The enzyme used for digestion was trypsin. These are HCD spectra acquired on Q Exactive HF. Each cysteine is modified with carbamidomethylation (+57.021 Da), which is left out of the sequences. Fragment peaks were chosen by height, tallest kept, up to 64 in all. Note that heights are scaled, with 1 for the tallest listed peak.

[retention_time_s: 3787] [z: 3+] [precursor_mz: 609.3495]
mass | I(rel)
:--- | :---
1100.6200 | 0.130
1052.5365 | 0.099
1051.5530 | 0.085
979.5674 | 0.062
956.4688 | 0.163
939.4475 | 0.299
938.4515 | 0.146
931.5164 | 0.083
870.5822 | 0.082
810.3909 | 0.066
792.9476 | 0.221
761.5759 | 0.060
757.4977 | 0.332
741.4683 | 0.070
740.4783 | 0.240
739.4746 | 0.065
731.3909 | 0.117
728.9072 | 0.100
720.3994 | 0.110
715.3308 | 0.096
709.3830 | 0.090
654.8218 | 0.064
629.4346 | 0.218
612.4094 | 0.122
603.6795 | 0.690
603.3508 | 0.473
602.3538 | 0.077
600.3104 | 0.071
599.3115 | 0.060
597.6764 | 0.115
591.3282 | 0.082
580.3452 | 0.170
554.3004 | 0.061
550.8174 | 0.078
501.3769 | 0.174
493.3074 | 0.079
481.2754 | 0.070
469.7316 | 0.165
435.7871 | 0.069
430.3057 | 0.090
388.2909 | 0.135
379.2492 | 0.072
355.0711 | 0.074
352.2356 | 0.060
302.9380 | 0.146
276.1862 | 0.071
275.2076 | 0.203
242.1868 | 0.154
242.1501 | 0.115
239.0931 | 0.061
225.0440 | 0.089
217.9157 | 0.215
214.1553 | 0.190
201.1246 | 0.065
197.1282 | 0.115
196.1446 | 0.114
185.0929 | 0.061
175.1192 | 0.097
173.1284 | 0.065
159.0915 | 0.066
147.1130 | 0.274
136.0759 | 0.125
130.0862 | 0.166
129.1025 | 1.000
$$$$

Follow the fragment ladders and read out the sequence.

Precursor: m/z 609.3495; charge: 3+; neutral mass: 1825.027 Da.

y ladder from the C-terminus, baseline water + proton = 19.018:
y1 147.1130: +128.0952 = K
y2 275.2076: +128.0946 = K
y3 388.2909: +113.0833 = L/I
y4 501.3769: +113.0860 = L/I
y5 629.4346: +128.0577 = Q
y6 757.4977: +128.0631 = Q
y7 870.5822: +113.0845 = L/I
y9 1100.6200: +230.0378 = possibly D + D
Taking the last y ion from MH+ leaves 725.41 = an open gap

b ladder, starting at 1.007 for a proton, read from the N-terminus:
b2 242.1501: +241.1428 = maybe L/I + Q; order not shown
b? 956.4688: +714.3187 = an open gap

Given the precursor mass, the b ion at 242.1501 and the y ion at 1100.6200 break bonds that are 484.27 apart: an open gap

Together the steps give (241.1428 Da)(484.27 Da)(230.0378 Da)LQQLLKK, with each open stretch written as its mass. L stands for leucine or isoleucine, which have the same mass.

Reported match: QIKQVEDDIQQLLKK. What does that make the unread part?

241.1428 Da is QI, whose residues add up to 241.143.
484.27 Da is KQVE, whose residues add up to 484.265.
230.0378 Da is DD, whose residues add up to 230.054.
Peptide mass: 1825.031 Da (calculated).

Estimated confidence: confident, 99%
Fragment assignments:
- y1 +K, 147.1130
- y2 +K, 275.2076
- y3 +L, 388.2909
- y4 +L, 501.3769
- y5 +Q, 629.4346
- y6 +Q, 757.4977
- y6++, 379.2492
- y7 +I, 870.5822
- y7++, 435.7871
- y8++ +D, 493.3074
- y9 +D, 1100.6200
- y9++, 550.8174
- y12++ +QVE, 728.9072
- y13++ +K, 792.9476
- b2 +QI, 242.1501
- b8, 956.4688
- b10++ +IQ, 599.3115
- y1-H2O, 129.1025
- y1-NH3, 130.0862
- y5-NH3, 612.4094
- y6-NH3, 740.4783
- y12-NH3++, 720.3994
- b3-H2O, 352.2356
- b4-NH3, 481.2754
- b5-NH3, 580.3452
- b6-NH3, 709.3830
- b8-H2O, 938.4515
- b8-NH3, 939.4475
- b8-H2O++, 469.7316
- b9-H2O, 1051.5530
- b9-NH3, 1052.5365
- b11-NH3++, 654.8218
- a2, 214.1553
- prec-H2O+++, 603.3508
- prec-NH3+++, 603.6795
- int(IK), 242.1868